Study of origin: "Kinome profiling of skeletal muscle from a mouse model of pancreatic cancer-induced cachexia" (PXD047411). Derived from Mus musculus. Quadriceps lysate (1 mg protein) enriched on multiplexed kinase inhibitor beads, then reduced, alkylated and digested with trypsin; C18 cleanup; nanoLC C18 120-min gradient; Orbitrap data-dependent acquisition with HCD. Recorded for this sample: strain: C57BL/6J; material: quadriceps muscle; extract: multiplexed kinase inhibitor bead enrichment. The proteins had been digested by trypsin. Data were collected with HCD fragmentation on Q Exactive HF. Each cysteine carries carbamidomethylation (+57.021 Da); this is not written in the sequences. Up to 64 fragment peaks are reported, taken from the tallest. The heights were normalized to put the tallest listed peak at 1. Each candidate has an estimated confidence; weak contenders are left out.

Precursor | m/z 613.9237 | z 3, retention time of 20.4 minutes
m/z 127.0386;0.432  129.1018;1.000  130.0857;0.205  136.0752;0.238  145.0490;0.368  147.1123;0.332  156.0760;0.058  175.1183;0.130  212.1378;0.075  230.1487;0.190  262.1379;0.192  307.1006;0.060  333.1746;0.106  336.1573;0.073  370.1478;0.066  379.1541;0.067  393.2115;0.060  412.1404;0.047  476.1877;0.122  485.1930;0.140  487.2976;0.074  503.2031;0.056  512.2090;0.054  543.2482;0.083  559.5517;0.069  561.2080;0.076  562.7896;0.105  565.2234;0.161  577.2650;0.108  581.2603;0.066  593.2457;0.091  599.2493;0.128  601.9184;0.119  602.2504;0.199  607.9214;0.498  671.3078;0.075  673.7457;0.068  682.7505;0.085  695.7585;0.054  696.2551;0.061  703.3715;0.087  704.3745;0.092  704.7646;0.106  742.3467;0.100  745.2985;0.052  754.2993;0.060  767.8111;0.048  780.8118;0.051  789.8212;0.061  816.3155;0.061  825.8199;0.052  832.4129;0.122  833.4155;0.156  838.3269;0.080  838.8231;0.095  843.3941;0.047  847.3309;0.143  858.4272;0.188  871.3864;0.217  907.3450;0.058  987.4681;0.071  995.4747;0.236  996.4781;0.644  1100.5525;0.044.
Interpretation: QREEQAEPDGTEVADK plus a calcium ion in place of two protons (+37.947 Da), site not determined
Reliability: 90%
Measured neutral mass: 1838.749 Da
Assigned peaks:
m/z 127.0386;0.432(unknown)  129.1018;1.000(y1-H2O)  130.0857;0.205(y1-NH3)  136.0752;0.238(unknown)  145.0490;0.368(unknown)  147.1123;0.332(y1)  156.0760;0.058(unknown)  175.1183;0.130(unknown)  212.1378;0.075(unknown)  230.1487;0.190(unknown)  262.1379;0.192(y2)  307.1006;0.060(unknown)  333.1746;0.106(y3)  336.1573;0.073(b5^2)  370.1478;0.066(unknown)  379.1541;0.067(unknown)  393.2115;0.060(unknown)  412.1404;0.047(unknown)  476.1877;0.122(y9-H2O^2)  485.1930;0.140(y9^2)  487.2976;0.074(unknown)  503.2031;0.056(unknown)  512.2090;0.054(unknown)  543.2482;0.083(b4)  559.5517;0.069(unknown)  561.2080;0.076(b9^2)  562.7896;0.105(unknown)  565.2234;0.161(unknown)  577.2650;0.108(unknown)  581.2603;0.066(unknown)  593.2457;0.091(unknown)  599.2493;0.128(unknown)  601.9184;0.119(unknown)  602.2504;0.199(unknown)  607.9214;0.498(precursor-H2O^3)  671.3078;0.075(b5)  673.7457;0.068(unknown)  682.7505;0.085(unknown)  695.7585;0.054(b12-H2O^2)  696.2551;0.061(b12-NH3^2)  703.3715;0.087(unknown)  704.3745;0.092(unknown)  704.7646;0.106(b12^2)  742.3467;0.100(b6)  745.2985;0.052(b13-H2O^2)  754.2993;0.060(b13^2)  767.8111;0.048(unknown)  780.8118;0.051(b14-H2O^2)  789.8212;0.061(b14^2)  816.3155;0.061(unknown)  825.8199;0.052(unknown)  832.4129;0.122(unknown)  833.4155;0.156(unknown)  838.3269;0.080(b15-H2O^2)  838.8231;0.095(b15-NH3^2)  843.3941;0.047(a7)  847.3309;0.143(b15^2)  858.4272;0.188(unknown)  871.3864;0.217(b7)  907.3450;0.058(unknown)  987.4681;0.071(unknown)  995.4747;0.236(unknown)  996.4781;0.644(unknown)  1100.5525;0.044(unknown).